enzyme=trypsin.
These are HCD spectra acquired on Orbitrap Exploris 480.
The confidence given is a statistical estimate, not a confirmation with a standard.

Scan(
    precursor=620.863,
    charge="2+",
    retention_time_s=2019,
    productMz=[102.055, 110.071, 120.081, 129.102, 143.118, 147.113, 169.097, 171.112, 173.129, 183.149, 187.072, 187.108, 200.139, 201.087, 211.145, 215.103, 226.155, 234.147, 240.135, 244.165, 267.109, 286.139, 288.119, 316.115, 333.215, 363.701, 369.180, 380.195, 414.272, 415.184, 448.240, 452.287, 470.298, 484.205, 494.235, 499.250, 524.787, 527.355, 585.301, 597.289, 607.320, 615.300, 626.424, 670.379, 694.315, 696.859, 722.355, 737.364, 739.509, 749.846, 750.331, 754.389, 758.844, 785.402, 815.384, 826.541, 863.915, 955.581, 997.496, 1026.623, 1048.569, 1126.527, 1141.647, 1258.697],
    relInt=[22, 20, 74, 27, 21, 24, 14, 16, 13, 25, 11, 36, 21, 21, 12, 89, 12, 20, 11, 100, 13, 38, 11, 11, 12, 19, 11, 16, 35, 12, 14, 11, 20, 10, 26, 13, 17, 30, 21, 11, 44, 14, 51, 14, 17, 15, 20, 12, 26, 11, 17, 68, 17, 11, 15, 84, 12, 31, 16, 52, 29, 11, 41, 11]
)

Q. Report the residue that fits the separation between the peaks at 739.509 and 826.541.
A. The gap comes to 87.032. The residue that fits is serine (S), residue mass 87.032.

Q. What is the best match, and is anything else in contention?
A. VDAESIVIGIPK 0.99

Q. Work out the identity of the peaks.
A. 147.11 is y1, 244.17 is y2, 414.27 is y4, 527.36 is y5, 626.42 is y6, 739.51 is y7, 826.54 is y8, 955.58 is y9, 1026.62 is y10, 1141.65 is y11, 215.10 is b2, 286.14 is b3, 415.18 is b4, 615.30 is b6, 129.10 is y1-H2O, 226.16 is y2-H2O, 484.21 is b5-H2O, 597.29 is b6-H2O, 187.11 is a2, 143.12 is internal IG-CO, 171.11 is internal IG, 183.15 is internal IP-CO, 187.07 is internal DA, 201.09 is internal AE, 211.15 is internal IP, 288.12 is internal AES, 316.12 is internal DAE, 102.06 is E immonium
Probable second peptide in the scan: NIEHLFPLENFEFQHHDVSK, charge 4, m/z 620.81; its peaks: 333.22 is y3, 448.24 is y4, 494.24 is b4, 585.30 is y5, 607.32 is b5, 722.36 is y6, 754.39 is b6, 1126.53 is y9